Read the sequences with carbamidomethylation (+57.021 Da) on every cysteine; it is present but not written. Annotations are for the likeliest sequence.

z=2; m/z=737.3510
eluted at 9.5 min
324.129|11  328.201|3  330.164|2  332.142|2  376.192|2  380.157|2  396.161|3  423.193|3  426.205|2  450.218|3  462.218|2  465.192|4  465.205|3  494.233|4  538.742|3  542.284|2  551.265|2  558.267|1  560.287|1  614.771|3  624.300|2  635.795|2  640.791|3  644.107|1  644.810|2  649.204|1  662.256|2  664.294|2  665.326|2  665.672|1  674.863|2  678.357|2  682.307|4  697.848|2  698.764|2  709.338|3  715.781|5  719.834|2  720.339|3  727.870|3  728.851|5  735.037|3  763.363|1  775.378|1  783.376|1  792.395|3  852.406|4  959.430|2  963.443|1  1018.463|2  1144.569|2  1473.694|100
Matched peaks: y4 450.22, y5 +T 551.27, y6 +M 682.31, y8 +AV 852.41, b3 +GHE 324.13, b4 +V 423.19, b5 +A 494.23, b8 +QAV 792.40, b9 2+ +M 462.22, b13 2+ 664.29, y7-H2O 763.36, y9-NH3 963.44, b8-NH3 775.38, p-NH3 2+ 728.85, p 1473.69
Peptide call: GHEVAQAVMTSDTK
Match confidence: 99%
Molecular formula: C60H100N18O23S | Monoisotopic mass: 1472.6929 Da | Precursor mass error: -3.7 ppm | Matched intensity: 64% | Bonds covered: 8 of 13 | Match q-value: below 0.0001 | Organism: Akkermansia muciniphila | Residues the ladder does not order: G1-E3, A7-V8, S11-T13

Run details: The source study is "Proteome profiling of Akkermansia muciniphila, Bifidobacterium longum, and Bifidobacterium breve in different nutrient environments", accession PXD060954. Sample species: Akkermansia muciniphila ATCC BAA-835. The sample: strain: ATCC BAA-835; treatment: monoculture; medium: BHI base medium; material: cell pellet; time: 24 h. Digest: trypsin. MS/MS acquired on timsTOF Pro.